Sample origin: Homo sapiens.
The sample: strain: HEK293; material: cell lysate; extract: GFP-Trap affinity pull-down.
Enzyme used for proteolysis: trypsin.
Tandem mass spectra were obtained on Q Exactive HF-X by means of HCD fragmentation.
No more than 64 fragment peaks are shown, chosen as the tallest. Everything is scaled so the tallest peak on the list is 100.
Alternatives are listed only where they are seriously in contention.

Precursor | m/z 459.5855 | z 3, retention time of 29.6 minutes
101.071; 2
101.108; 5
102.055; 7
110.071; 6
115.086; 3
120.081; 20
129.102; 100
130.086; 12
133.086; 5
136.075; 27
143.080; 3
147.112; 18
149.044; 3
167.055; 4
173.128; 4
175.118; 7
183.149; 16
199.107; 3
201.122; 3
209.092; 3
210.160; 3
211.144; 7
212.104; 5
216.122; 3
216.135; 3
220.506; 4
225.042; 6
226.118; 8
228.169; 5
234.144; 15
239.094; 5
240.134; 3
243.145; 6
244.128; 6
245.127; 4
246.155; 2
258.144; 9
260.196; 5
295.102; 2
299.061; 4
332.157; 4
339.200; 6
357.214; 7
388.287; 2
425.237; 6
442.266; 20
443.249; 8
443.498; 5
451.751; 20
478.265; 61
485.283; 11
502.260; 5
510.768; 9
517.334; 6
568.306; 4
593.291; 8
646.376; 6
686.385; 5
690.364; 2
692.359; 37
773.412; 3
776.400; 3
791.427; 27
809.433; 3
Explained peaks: 101.108 (immonium K), 102.055 (immonium E), 129.102 (y1-H2O), 130.086 (y1-NH3), 136.075 (immonium Y), 147.112 (y1), 216.135 (a2), 226.118 (b2-H2O), 244.128 (b2), 260.196 (y2), 339.200 (b3-H2O), 357.214 (b3), 388.287 (y3), 502.260 (y8-NH3²⁺), 510.768 (y8²⁺), 517.334 (y4), 568.306 (b5), 646.376 (y5), 791.427 (y6-H2O), 809.433 (y6)
Candidates, best first:
1. DKLPNYEEKIK: high, 99%
Modifications: none
Share of listed intensity explained: 42%
Bond coverage: 8 of 10
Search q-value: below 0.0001
Protein match: Acireductone dioxygenase (ADI1, Q9BV57)
Taxon: Homo sapiens
Apparently also in the isolation window: KVVDPFSK, charge 2, m/z 460.27; its peaks: 228.169 (b2), 234.144 (y2), 442.266 (b4), 478.265 (y4), 593.291 (y5), 686.385 (b6), 692.359 (y6), 773.412 (b7)